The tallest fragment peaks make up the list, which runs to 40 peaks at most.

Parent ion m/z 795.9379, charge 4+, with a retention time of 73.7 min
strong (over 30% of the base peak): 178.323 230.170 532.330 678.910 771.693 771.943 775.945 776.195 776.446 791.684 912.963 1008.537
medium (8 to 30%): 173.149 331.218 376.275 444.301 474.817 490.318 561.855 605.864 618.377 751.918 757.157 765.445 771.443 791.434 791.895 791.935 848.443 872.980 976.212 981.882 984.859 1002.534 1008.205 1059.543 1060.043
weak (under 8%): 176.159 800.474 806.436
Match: (tmt)-TIFK(tmt)DFY(ph)ELEPHK(tmt)FQNK(tmt), probability 99%
Modified residues: a TMT 6/10/11-plex tag on the N-terminus, a TMT 6/10/11-plex tag on K4, phosphorylation on Y7, a TMT 6/10/11-plex tag on K13 and a TMT 6/10/11-plex tag on K17; Chemical formula: C136[13C]16H231N28[15N]4O39P; Precursor neutral mass: 3179.722 Da; Order not shown by the fragments: F3-K4, Y7-E8, P11-H12
Labelled peaks:
y1: 376.28
y2: 490.32
y3: 618.38
y4: 765.45
y5^2: 561.86
y7^2: 678.91
y12^2: 1059.54
b1: 331.22
b2: 444.30
b4^2: 474.82
b5^2: 532.33
b6^2: 605.86
b8^2: 791.90
b9^2: 848.44
b10^2: 912.96
precursor-H3PO4^4: 771.44
precursor-H2O^4: 791.43
precursor-NH3^4: 791.68
cleaved tag: 230.17
precursor-H3PO4^4+i: 771.69
precursor-H3PO4^4+2i: 771.94
precursor-NH3^4+i: 791.94
y12^2+i: 1060.04

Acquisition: Material from Mus musculus was analysed. Conditions of this sample: strain: C57BL/6J; material: quadriceps muscle; extract: TiO2 phosphopeptide enrichment (acetyl-lysine flow-through); sex: female; mixed groups: young, aged, aged + Corylin, pooled reference. Peptides were generated by digestion with trypsin. Spectra from Orbitrap Fusion Lumos.